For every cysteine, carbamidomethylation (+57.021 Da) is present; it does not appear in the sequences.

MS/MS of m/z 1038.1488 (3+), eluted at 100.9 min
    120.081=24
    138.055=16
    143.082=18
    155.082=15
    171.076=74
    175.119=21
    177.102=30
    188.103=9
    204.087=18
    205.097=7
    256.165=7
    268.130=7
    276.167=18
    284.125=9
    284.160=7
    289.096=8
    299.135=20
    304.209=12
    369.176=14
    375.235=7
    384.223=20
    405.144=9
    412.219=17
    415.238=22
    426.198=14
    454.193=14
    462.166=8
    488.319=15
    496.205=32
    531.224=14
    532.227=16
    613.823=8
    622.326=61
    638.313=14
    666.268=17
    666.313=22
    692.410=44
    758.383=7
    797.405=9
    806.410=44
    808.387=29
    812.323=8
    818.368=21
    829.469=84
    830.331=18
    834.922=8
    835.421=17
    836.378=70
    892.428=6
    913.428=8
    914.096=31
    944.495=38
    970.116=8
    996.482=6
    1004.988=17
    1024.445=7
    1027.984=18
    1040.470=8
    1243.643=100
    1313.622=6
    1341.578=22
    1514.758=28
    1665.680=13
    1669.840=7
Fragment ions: 1243.643 is y11; 829.469 is y7; 171.076 is int. P[Oxidation]G; 622.326 is y11 2+; 806.410 is y15 2+; 692.410 is y6; 944.495 is y8; 496.205 is int. P[Oxidation]P[Oxidation]GPD; 177.102 is a2; 1514.758 is y14; 120.081 is F immonium; 415.238 is y7 2+; 175.119 is y1; 276.167 is y2; 143.082 is int. P[Oxidation]G-CO; 1027.984 is y20-H2O 2+; 488.319 is y4; 155.082 is int. GP; 369.176 is int. PP[Oxidation]GT; 454.193 is int. P[Oxidation]GP[Oxidation]P[Oxidation]G; 284.125 is int. P[Oxidation]GP[Oxidation]; 405.144 is int. P[Oxidation]GSM[Oxidation]; 797.405 is y15-H2O 2+; 834.922 is y16 2+; 1040.470 is b11; 970.116 is y29 3+; 462.166 is int. P[Oxidation]GSM[Oxidation]G; 205.097 is b2; 268.130 is int. P[Oxidation]GP; 375.235 is y3; 284.160 is int. GLP[Oxidation]
Best hit: GFP[Oxidation]GP[Oxidation]P[Oxidation]GPDGLP[Oxidation]GSM[Oxidation]GPP[Oxidation]GTP[Oxidation]SVDHGFLVTR
Chance of being right: 15%
Also possible: GFP[Oxidation]GPP[Oxidation]GP[Oxidation]DGLP[Oxidation]GSM[Oxidation]GPP[Oxidation]GTP[Oxidation]SVDHGFLVTR, probability 15%; another sequence or form, probability 70%
Same sequence; the site is what is uncertain.

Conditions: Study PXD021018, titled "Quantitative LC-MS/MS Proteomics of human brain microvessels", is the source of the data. Source species: Homo sapiens. The sample: material: brain microvessels; extract: tryptic peptides (FASP). The peptides come from proteins digested with trypsin. For these measurements the instrument was Q Exactive HF and fragmentation was done by HCD.